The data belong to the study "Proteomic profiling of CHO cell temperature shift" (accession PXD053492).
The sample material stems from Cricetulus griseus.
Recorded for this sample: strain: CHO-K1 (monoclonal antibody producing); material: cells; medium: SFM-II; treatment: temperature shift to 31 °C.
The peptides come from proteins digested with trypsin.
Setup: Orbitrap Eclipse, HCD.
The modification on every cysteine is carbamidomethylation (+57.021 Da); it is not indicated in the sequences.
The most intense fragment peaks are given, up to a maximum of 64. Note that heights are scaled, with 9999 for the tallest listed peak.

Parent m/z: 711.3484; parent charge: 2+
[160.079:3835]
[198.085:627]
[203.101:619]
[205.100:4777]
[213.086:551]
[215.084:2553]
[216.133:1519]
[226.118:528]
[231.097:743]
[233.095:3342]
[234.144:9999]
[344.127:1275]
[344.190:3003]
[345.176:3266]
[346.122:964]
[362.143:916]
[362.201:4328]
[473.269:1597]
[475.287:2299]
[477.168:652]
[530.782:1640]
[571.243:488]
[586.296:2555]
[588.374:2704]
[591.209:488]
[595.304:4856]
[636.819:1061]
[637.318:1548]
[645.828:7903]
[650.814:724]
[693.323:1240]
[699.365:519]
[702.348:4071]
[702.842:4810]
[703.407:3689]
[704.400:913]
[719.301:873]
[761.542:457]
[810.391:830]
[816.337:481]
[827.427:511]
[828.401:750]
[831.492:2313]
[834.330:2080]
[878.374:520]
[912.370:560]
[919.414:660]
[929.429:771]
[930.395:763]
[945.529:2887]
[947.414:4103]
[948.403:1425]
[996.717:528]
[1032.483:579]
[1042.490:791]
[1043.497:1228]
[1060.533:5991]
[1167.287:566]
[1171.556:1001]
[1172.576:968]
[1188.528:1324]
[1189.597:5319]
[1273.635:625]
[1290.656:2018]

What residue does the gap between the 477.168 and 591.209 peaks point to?
The separation is 114.041, consistent with asparagine (N) at residue mass 114.043.

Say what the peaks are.
mz,ion
234.144,y2+
645.828,y11++
1189.597,y10+
595.304,y10++
702.842,precursor-NH3++
205.100,a2+
362.201,y3+
947.414,b8+
702.348,precursor-H2O++
703.407,y6+
233.095,b2+
345.176,y3-NH3+
344.190,y3-H2O+
945.529,y8+
588.374,y5+
586.296,y10-H2O++
215.084,b2-H2O+
831.492,y7+
475.287,y4+
834.330,b7+
1290.656,y11+
530.782,y9++
473.269,y8++
637.318,y11-NH3++
216.133,y2-H2O+
344.127,b3-H2O+
636.819,y11-H2O++
1172.576,y10-NH3+
346.122,int. TED
362.143,b3+
719.301,b6+
1042.490,b9-H2O+
930.395,b8-NH3+
231.097,int. TE
919.414,a8+
477.168,b4+
1273.635,y11-NH3+
203.101,int. TE-CO
213.086,int. TE-H2O
591.209,b5+

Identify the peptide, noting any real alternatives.
MTEDNKDLIQSK
Match probability: 99%
Other possibilities: -

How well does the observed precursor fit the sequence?
The calculated m/z comes out at 711.3507, for an error of -3.2 ppm.

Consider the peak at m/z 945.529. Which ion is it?
The ion y8+ accounts for m/z 945.529: the last 8 residues (NKDLIQSK), charge 1+.

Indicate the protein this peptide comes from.
Protein disulfide-isomerase (Pdia3, Q91Z81), residues 247 to 258; number of other genes with the same peptide: 2.

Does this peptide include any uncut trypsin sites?
Yes: after K6 (1 in all).